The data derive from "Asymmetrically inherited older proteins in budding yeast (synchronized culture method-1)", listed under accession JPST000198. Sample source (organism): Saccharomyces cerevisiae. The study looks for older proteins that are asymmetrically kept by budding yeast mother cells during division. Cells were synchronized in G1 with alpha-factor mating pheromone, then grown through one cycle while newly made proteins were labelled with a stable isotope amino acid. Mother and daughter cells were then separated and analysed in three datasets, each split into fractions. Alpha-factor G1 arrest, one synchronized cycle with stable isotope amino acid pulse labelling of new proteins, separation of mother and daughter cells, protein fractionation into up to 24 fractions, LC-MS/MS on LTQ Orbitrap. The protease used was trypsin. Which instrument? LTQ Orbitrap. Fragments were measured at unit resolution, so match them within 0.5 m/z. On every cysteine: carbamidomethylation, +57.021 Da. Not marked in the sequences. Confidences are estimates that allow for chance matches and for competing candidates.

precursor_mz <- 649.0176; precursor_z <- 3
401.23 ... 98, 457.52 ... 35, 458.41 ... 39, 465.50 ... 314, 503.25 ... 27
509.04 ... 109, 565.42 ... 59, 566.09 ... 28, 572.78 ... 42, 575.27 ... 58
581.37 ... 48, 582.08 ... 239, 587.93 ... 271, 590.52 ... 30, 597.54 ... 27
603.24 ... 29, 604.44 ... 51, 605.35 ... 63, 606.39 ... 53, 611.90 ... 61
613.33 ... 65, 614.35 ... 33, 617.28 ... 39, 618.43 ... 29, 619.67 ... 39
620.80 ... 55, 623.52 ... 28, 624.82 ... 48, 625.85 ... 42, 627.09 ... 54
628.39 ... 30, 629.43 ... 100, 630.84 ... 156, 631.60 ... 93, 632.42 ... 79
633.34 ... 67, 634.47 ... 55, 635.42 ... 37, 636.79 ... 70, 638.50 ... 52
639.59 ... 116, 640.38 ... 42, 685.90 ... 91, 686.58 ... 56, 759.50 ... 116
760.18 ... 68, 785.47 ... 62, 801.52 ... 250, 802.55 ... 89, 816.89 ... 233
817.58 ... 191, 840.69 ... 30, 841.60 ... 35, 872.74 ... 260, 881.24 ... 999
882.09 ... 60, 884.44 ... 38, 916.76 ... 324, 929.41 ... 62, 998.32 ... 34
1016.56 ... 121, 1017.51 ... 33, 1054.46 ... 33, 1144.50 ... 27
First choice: IAQDFLQLSKPNVSQEK, probability 0.99
Modifications: none; Formula: C86H141N23O28; Calculated mass: 1944.0316 Da; Intensity explained: 52%; Cleavages seen: 8 of 16; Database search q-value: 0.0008; Taxon: Saccharomyces cerevisiae; Order not fixed by the main ion series: L8-K10, P11-K17
Fragment assignments:
401.23 ... 98 "y7^2", 457.52 ... 35 "n/a", 458.41 ... 39 "n/a", 465.50 ... 314 "y8^2 or b8^2", 503.25 ... 27 "n/a"
509.04 ... 109 "y9^2 or b9^2", 565.42 ... 59 "y10^2", 566.09 ... 28 "n/a", 572.78 ... 42 "n/a", 575.27 ... 58 "b5"
581.37 ... 48 "n/a", 582.08 ... 239 "n/a", 587.93 ... 271 "y15^3", 590.52 ... 30 "n/a", 597.54 ... 27 "n/a"
603.24 ... 29 "n/a", 604.44 ... 51 "n/a", 605.35 ... 63 "n/a", 606.39 ... 53 "n/a", 611.90 ... 61 "n/a"
613.33 ... 65 "n/a", 614.35 ... 33 "n/a", 617.28 ... 39 "n/a", 618.43 ... 29 "n/a", 619.67 ... 39 "n/a"
620.80 ... 55 "n/a", 623.52 ... 28 "n/a", 624.82 ... 48 "n/a", 625.85 ... 42 "n/a", 627.09 ... 54 "n/a"
628.39 ... 30 "n/a", 629.43 ... 100 "y11^2", 630.84 ... 156 "n/a", 631.60 ... 93 "n/a", 632.42 ... 79 "n/a"
633.34 ... 67 "n/a", 634.47 ... 55 "n/a", 635.42 ... 37 "n/a", 636.79 ... 70 "n/a", 638.50 ... 52 "n/a"
639.59 ... 116 "n/a", 640.38 ... 42 "n/a", 685.90 ... 91 "y12^2", 686.58 ... 56 "n/a", 759.50 ... 116 "y13^2"
760.18 ... 68 "n/a", 785.47 ... 62 "n/a", 801.52 ... 250 "y7", 802.55 ... 89 "y7 M+1", 816.89 ... 233 "y14^2"
817.58 ... 191 "n/a", 840.69 ... 30 "n/a", 841.60 ... 35 "n/a", 872.74 ... 260 "n/a", 881.24 ... 999 "y15^2"
882.09 ... 60 "n/a", 884.44 ... 38 "n/a", 916.76 ... 324 "y16^2", 929.41 ... 62 "n/a", 998.32 ... 34 "n/a"
1016.56 ... 121 "y9 or b9", 1017.51 ... 33 "n/a", 1054.46 ... 33 "n/a", 1144.50 ... 27 "n/a"